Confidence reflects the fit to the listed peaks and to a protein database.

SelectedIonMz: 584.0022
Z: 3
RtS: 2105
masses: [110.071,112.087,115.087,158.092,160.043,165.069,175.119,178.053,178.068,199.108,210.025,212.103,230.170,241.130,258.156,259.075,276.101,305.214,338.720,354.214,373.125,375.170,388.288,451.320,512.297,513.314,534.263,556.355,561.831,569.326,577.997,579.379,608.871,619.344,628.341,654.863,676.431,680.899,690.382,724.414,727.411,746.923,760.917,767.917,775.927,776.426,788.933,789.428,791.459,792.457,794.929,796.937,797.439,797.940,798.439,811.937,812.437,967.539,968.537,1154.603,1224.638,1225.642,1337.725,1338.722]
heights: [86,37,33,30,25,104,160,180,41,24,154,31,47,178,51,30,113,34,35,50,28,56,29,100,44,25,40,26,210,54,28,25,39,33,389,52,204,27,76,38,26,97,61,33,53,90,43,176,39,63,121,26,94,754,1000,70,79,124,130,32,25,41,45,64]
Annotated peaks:
175.119 y1
534.263 y5
512.297 y7²⁺
561.831 y8²⁺
619.344 y9²⁺
654.863 y10²⁺
690.382 y11²⁺
746.923 y12²⁺
258.156 b2
513.314 b5
628.341 b6
727.411 b7
608.871 b9²⁺
680.899 b11²⁺
724.414 b12²⁺
158.092 y1-NH3
241.130 b2-NH3
354.214 b3-NH3
577.997 p-H2O³⁺
112.087 immonium R-NH3
305.214 tag ion
What it could be: {"TRLAADVGK[TMTpro]GSSQR": 0.99}
Formula: C66[13C]7H129N23[15N]2O24
Error: +1.7 ppm
Explained intensity: 27%
Cleavages seen: 10 of 13
Organism: Mus musculus
Neutral mass: 1748.985 Da
Order not fixed by the main ion series: T1-R2, G8-K9, G10-S11

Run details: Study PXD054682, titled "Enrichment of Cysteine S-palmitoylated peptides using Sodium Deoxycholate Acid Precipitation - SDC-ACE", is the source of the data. Species in the dataset: Acyrthosiphon pisum and Mus musculus. Recorded for this sample: material: tissue membrane protein fraction (pooled TMT mix of six tissues); tmt channels: kidney, heart, brain, liver, brown adipose tissue, white adipose tissue (2 replicates each), tissue mixture; extract: SDC-ACE enriched de-palmitoylated peptides; method: TMTpro labelling, high pH RP fractionation, Orbitrap Exploris 480, HCD; fraction: high pH fraction 05. Protease: trypsin. Fragmentation type: HCD.